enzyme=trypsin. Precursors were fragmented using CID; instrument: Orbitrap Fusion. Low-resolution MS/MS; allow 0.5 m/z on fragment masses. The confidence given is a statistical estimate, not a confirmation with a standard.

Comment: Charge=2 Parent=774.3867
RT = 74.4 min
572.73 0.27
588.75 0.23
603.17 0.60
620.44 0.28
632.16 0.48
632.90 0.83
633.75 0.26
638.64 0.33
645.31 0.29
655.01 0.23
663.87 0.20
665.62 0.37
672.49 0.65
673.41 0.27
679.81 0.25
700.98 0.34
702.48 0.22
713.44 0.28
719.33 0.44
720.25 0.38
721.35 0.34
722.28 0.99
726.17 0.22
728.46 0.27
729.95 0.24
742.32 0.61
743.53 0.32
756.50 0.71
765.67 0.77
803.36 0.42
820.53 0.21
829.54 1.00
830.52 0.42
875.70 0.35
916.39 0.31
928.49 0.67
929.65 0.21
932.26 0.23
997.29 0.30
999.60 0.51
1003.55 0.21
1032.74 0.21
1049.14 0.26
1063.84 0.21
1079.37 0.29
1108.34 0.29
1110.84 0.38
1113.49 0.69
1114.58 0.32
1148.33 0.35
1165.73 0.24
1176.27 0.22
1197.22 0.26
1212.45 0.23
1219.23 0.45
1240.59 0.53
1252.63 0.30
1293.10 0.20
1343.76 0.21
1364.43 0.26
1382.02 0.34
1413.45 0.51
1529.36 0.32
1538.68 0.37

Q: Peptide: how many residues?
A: Residue count: 14.

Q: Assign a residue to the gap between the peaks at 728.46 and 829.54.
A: The residue mass of threonine (T) is 101.05, which matches the gap of 101.08.

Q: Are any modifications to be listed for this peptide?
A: Yes, this peptide has a heavy SILAC label on K14.

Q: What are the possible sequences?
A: ASLYNAVTTEDVEK(+8) [99%]

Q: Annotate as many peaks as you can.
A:
| m/z | ion |
|---|---|
| 728.46 | y6 |
| 829.54 | y7 +T |
| 928.49 | y8 +V |
| 999.60 | y9 +A |
| 1113.49 | y10 +N |
| 620.44 | b6 |
| 719.33 | b7 +V |
| 820.53 | b8 +T |
| 1165.73 | b11 +TED |
| 702.48 | b7-NH3 |
| 765.67 | precursor-H2O 2+ |
| 830.52 | y7 M+1 |
| 929.65 | y8 M+1 |
| 1114.58 | y10 M+1 |

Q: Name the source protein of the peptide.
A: Phosphoserine aminotransferase (Psat1, Q99K85), residues 343 to 356.

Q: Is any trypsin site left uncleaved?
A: None present.

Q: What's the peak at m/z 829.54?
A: The ion at m/z 829.54 is y7, corresponding to the last 7 residues (TTEDVEK), charge 1+.